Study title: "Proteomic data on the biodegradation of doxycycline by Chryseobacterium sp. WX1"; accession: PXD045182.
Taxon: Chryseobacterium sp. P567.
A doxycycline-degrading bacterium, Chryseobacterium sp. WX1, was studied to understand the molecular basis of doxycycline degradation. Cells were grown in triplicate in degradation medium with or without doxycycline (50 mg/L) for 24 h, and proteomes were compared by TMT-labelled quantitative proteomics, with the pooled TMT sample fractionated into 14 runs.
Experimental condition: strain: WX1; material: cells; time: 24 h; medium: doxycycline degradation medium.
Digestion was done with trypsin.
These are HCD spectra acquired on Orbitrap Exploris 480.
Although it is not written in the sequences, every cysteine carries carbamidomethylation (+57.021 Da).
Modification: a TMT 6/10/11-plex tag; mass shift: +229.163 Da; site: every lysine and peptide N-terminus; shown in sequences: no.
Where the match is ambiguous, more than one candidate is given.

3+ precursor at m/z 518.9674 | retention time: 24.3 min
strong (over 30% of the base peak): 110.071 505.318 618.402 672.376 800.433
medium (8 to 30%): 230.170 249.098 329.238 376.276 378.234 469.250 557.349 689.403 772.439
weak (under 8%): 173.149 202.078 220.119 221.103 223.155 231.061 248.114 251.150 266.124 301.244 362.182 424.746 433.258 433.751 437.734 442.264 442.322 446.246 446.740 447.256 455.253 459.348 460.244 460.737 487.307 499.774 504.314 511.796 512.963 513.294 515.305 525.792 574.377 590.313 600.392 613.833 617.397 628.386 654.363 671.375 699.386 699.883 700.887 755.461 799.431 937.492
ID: VLDDQHLEK
Confidence: 0.99
Monoisotopic mass: 1553.8819 Da; From protein: Alpha/beta hydrolase (EU348_01825, A0A411DHZ7); Protein positions: 70-78
Ions assigned:
* 110.071 = immonium H
* 223.155 = int. HL-CO
* 230.170 = intact tag
* 231.061 = int. DD
* 251.150 = int. HL
* 266.124 = int. QH
* 301.244 = a1+
* 329.238 = b1+
* 376.276 = y1+
* 378.234 = y4++
* 433.258 = y5-H2O++
* 433.751 = y5-NH3++
* 442.264 = y5++
* 442.322 = b2+
* 460.244 = b6-H2O++
* 460.737 = b6-NH3++
* 469.250 = b6++
* 487.307 = y2-H2O+
* 499.774 = y6++
* 505.318 = y2+
* 512.963 = precursor-H2O+++
* 513.294 = precursor-NH3+++
* 525.792 = b7++
* 557.349 = b3+
* 590.313 = b8++
* 600.392 = y3-H2O+
* 613.833 = y8++
* 618.402 = y3+
* 654.363 = b4-H2O+
* 672.376 = b4+
* 755.461 = y4+
* 772.439 = a5+
* 800.433 = b5+
* 937.492 = b6+